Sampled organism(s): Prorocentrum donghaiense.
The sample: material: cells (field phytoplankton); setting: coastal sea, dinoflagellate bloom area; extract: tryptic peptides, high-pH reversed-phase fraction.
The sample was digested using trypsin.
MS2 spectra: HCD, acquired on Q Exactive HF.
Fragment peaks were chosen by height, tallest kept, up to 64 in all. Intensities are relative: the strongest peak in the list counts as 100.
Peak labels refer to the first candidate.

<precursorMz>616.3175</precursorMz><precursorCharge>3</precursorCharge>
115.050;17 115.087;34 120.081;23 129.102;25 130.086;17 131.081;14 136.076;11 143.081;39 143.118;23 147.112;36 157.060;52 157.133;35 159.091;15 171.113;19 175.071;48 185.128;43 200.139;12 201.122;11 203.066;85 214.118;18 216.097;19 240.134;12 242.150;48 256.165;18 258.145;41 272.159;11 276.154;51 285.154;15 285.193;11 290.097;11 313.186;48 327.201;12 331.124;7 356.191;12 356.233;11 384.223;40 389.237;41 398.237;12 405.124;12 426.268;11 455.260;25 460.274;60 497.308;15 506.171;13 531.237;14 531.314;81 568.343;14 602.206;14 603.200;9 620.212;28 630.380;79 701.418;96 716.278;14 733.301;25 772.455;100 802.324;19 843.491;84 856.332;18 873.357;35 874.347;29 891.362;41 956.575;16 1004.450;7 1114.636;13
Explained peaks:
| m/z | ion |
|---|---|
| 147.112 | y1 |
| 276.154 | y2 |
| 389.237 | y3 |
| 460.274 | y4 |
| 531.314 | y5 |
| 630.380 | y6 |
| 701.418 | y7 |
| 772.455 | y8 |
| 843.491 | y9 |
| 956.575 | y10 |
| 1114.636 | y12 |
| 203.066 | b2 |
| 290.097 | b3 |
| 405.124 | b4 |
| 506.171 | b5 |
| 620.212 | b6 |
| 733.301 | b7 |
| 891.362 | b9 |
| 1004.450 | b10 |
| 129.102 | y1-H2O |
| 130.086 | y1-NH3 |
| 258.145 | y2-H2O |
| 602.206 | b6-H2O |
| 716.278 | b7-NH3 |
| 802.324 | b8-H2O |
| 873.357 | b9-H2O |
| 874.347 | b9-NH3 |
| 175.071 | a2 |
| 115.087 | int AA-CO |
| 143.081 | int AA |
| 143.118 | int AV-CO |
| 157.133 | int AI-CO |
| 171.113 | int AV |
| 185.128 | int AI |
| 201.122 | int IS |
| 214.118 | int AAA |
| 216.097 | int TN |
| 242.150 | int AAV |
| 256.165 | int AIA |
| 272.159 | int ISA |
| 313.186 | int AAAV |
| 327.201 | int AIAA |
| 331.124 | int DTN |
Shortlist:
1) SDSDTNISAIAAAVAAIEK [0.99]
Molecular formula: C77H131N21O31; Calculated mass: 1845.9320 Da; Precursor error: -0.7 ppm; Backbone bonds with an ion: 16 of 18; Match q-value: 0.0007; Protein: Uncharacterized protein (PCOR1329_LOCUS36283, A0ABN9T7B2); Precursor neutral mass: 1845.931 Da; Order not fixed by the main ion series: S1-D2, S8-A9